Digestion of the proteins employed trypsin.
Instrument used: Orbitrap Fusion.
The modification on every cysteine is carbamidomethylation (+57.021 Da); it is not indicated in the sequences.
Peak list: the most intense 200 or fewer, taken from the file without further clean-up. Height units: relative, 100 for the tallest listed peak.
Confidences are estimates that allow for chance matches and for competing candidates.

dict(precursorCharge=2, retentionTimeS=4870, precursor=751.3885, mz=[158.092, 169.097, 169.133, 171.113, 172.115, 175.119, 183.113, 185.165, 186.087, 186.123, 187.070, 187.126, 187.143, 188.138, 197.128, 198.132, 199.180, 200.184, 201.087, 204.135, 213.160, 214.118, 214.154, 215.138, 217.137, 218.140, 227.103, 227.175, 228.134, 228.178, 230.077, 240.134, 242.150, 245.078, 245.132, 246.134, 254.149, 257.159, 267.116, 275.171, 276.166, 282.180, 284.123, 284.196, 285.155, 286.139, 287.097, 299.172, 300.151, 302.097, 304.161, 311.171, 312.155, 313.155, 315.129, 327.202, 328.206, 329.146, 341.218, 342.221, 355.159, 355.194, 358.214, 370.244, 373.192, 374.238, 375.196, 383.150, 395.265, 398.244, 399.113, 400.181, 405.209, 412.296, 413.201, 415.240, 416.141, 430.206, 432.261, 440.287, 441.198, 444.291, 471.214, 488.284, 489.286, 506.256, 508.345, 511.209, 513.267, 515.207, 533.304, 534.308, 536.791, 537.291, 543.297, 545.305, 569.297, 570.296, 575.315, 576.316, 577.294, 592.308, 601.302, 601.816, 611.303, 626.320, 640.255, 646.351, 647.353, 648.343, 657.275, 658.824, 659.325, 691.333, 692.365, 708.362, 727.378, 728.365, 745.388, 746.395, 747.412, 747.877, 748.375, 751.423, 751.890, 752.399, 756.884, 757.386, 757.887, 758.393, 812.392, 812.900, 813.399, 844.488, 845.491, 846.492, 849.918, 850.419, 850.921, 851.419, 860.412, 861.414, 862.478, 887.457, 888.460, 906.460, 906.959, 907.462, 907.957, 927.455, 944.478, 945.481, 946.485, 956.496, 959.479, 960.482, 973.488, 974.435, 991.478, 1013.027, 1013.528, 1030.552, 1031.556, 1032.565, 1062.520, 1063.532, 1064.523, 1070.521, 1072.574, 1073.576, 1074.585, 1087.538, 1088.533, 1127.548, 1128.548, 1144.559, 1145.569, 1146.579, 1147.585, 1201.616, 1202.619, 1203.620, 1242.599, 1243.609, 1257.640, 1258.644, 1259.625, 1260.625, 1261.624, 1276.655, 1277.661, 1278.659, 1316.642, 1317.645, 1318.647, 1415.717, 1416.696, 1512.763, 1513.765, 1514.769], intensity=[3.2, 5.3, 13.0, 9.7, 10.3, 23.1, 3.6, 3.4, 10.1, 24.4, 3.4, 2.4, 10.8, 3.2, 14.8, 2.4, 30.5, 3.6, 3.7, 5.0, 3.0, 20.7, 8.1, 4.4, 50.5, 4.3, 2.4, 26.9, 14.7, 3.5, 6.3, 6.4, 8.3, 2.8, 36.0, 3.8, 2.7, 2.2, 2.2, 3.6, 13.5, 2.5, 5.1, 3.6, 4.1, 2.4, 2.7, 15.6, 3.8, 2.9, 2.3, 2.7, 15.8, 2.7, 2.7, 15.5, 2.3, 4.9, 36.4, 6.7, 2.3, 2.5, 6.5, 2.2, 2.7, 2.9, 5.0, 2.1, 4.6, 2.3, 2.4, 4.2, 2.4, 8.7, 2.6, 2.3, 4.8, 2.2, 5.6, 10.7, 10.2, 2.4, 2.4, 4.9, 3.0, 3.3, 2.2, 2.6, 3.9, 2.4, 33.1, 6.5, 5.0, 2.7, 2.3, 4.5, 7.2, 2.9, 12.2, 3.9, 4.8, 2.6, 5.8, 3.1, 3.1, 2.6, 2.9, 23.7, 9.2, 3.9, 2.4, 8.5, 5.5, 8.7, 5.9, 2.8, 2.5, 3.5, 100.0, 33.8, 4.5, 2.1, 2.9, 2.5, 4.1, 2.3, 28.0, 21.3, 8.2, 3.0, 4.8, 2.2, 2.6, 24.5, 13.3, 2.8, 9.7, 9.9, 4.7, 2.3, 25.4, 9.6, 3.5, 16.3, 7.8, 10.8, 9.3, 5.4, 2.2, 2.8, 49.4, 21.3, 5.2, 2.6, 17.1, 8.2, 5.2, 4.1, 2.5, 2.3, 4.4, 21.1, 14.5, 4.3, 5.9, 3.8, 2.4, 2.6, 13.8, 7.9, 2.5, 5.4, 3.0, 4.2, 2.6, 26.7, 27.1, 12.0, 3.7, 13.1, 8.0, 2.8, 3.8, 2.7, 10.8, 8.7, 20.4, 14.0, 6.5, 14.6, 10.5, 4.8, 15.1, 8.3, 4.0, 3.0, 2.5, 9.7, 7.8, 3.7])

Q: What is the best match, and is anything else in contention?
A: MLLGQVDPDTGTVR (confident, 99%)

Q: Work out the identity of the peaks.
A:
158.092: y1-NH3
175.119: y1
217.137: a2
218.140: a2 isotope
245.132: b2
246.134: b2 isotope
257.159: y2-NH3
284.196: int LLG
285.155: int GQV
299.172: int LGQ
312.155: int VDP
313.155: int VDP isotope
358.214: b3
373.192: y7++
400.181: int GQVD
415.240: b4
432.261: y4
533.304: y5
534.308: y5 isotope
543.297: b5
727.378: y7-H2O
745.388: y7
746.395: y7 isotope
860.412: y8
861.414: y8 isotope
959.479: y9
960.482: y9 isotope
1070.521: b10
1087.538: y10
1088.533: y10 isotope
1127.548: b11
1128.548: b11 isotope
1144.559: y11
1145.569: y11 isotope
1146.579: y11 2nd isotope
1147.585: y11 3rd isotope
1257.640: y12
1258.644: y12 isotope
Probable second peptide in the scan: ILNVIGEPVDEKGPVNATETR [z=3] - b2 227.175, y2 276.166, b3 341.218, y3 405.209, b4 440.287, y4 506.256, y5 577.294, y6 691.333, y8 887.457, y9 944.478, y10 1072.574, y11 1201.616, y12 1316.642, y13 1415.717, y14 1512.763